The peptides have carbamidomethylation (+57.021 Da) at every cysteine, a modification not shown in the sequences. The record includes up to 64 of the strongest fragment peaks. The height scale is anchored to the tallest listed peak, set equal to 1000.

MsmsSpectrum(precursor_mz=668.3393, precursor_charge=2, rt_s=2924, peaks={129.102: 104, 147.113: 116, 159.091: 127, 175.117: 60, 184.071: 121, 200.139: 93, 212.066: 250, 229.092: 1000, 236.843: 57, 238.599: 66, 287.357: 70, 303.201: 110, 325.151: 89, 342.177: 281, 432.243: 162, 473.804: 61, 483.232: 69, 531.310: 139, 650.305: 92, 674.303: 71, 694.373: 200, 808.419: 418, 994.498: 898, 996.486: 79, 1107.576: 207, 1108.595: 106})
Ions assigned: y1 +K (147.113), y3 +GV (303.201), y4 +E (432.243), y5 +V (531.310), y6 +Y (694.373), y7 +N (808.419), y8 +W (994.498), y9 +I (1107.576), b2 +NN (229.092), b3 +I (342.177), y1-H2O (129.102), b2-NH3 (212.066), b3-NH3 (325.151), imm(W) (159.091)
Peptide candidates:
1. NNIWNYVEGVK (high, 99%)
Calculated mass: 1334.6619 Da
Precursor error: +1.6 ppm
Share of listed intensity explained: 81%
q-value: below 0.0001
Protein's organism: Caenorhabditis elegans
Neutral mass: 1334.664 Da
Residues whose order the peaks leave open: G9-V10

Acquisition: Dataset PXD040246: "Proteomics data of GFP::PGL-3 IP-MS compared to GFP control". Source species: Caenorhabditis elegans. Experimental condition: material: embryos; treatment: heat stress (26 °C); extract: GFP-Trap immunoprecipitation. The digesting enzyme was trypsin. The instrument in this experiment was Orbitrap Exploris 480; ions were fragmented by HCD.